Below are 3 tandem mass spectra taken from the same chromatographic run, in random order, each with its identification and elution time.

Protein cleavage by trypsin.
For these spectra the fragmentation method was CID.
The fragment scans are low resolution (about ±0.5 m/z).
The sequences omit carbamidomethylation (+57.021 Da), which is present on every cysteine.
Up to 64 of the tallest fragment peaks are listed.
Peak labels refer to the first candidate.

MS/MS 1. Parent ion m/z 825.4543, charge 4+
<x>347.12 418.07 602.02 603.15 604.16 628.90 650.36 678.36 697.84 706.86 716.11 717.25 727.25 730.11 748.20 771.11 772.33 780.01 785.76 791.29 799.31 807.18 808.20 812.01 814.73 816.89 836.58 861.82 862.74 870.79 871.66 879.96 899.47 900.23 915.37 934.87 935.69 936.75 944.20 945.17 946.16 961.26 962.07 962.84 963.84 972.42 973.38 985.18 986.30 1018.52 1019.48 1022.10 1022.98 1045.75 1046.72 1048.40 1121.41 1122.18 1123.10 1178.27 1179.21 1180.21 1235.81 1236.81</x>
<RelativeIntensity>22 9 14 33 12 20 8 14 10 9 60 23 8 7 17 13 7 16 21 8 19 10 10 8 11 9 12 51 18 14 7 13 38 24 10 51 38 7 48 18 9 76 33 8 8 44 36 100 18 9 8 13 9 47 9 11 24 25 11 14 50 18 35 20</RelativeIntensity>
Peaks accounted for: [(347.12, "y3 +TVK"), (418.07, "y4 +A"), (603.15, "y6 +NA"), (716.11, "y7 +I"), (879.96, "y16^2+"), (915.37, "y17^2+ +A"), (972.42, "y19^2+ +GG"), (1022.10, "y20^2+ +V"), (628.90, "b12^2+"), (678.36, "b13^2+ +V"), (706.86, "b14^2+ +G"), (814.73, "b17^2+ +GAS"), (934.87, "b19^2+ +LK"), (1121.41, "b22^2+ +PEF"), (748.20, "b22^3+"), (1178.27, "b23^2+ +I"), (785.76, "b23^3+"), (1235.81, "b24^2+ +D"), (899.47, "b26^3+ +II"), (961.26, "b28^3+ +NA"), (1018.52, "b30^3+ +AT"), (807.18, "b8-NH3"), (861.82, "b25^3+ or b18-H2O^2+"), (870.79, "b18^2+ or y16-H2O^2+"), (944.20, "y9 or y18^2+"), (604.16, "y6 13C"), (717.25, "y7 13C")]
Top hit: ELAAKPDVDGFLVGGASLKPEFIDIINAATVK
Assignment confidence: very strong
Alternative assignments: none found
Retention time: 85.8 min

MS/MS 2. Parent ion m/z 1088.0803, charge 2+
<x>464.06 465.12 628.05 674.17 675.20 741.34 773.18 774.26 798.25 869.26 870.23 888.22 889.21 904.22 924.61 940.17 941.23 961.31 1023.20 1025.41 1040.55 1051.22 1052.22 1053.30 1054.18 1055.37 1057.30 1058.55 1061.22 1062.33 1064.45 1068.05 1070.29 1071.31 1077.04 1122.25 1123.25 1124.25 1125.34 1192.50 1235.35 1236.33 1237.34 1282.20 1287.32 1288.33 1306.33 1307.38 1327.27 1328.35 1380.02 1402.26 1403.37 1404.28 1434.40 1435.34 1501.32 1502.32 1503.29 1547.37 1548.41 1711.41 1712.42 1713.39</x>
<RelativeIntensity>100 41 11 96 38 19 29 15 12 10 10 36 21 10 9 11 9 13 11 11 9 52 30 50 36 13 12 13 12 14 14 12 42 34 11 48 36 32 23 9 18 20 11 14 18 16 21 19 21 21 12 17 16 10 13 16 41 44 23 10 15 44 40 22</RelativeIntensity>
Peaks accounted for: [(464.06, "y4"), (674.17, "y6 +PI"), (773.18, "y7 +V"), (888.22, "y8 +D"), (1051.22, "y9 +Y"), (1122.25, "y10 +A"), (1235.35, "y11 +L"), (1306.33, "y12 +A"), (1434.40, "y13 +Q"), (1547.37, "y14 +I"), (628.05, "b6"), (741.34, "b7 +I"), (869.26, "b8 +Q"), (940.17, "b9 +A"), (1053.30, "b10 +L"), (1287.32, "b12 +AY"), (1402.26, "b13 +D"), (1501.32, "b14 +V"), (1711.41, "b16 +PI"), (870.23, "y8-H2O"), (465.12, "y4 13C"), (675.20, "y6 13C"), (774.26, "y7 13C"), (889.21, "y8 13C"), (1052.22, "y9 13C"), (1054.18, "b10 13C"), (1123.25, "y10 13C"), (1288.33, "b12 13C"), (1307.38, "y12 13C"), (1403.37, "b13 13C"), (1502.32, "b14 13C"), (1712.42, "b16 13C")]
Top hit: WVGGEVIQALAYDVPIPGYK
Assignment confidence: very strong
Alternative assignments: none found
Retention time: 90.0 min

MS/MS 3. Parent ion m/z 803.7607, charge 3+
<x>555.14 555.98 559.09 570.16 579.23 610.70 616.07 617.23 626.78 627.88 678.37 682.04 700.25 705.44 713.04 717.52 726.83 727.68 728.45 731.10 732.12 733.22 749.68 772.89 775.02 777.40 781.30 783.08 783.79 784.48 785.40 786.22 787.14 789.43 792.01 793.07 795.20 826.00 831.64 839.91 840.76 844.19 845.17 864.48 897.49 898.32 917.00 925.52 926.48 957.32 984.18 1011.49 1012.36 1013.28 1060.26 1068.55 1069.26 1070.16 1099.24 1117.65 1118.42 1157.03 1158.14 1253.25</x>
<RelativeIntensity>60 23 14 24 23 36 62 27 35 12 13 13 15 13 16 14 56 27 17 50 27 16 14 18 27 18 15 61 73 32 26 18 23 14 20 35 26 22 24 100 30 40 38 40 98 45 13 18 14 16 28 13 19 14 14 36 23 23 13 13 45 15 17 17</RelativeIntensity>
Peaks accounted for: [(559.09, "y5"), (616.07, "y6 +G"), (731.10, "y7 +D"), (844.19, "y8 +I"), (957.32, "y9 +L"), (626.78, "y12^2+ +PVV"), (700.25, "y13^2+ +F"), (579.23, "b9^2+"), (726.83, "b12^2+ +PVV"), (783.79, "b13^2+ +L"), (839.91, "b14^2+ +I"), (897.49, "b15^2+ +D"), (1068.55, "b19^2+"), (1118.42, "b20^2+ +V"), (617.23, "y6 13C"), (732.12, "y7 13C")]
Top hit: RMPTFFETFPVVLIDGDGIVR
Assignment confidence: very strong
Alternative assignments: none found
Retention time: 89.3 min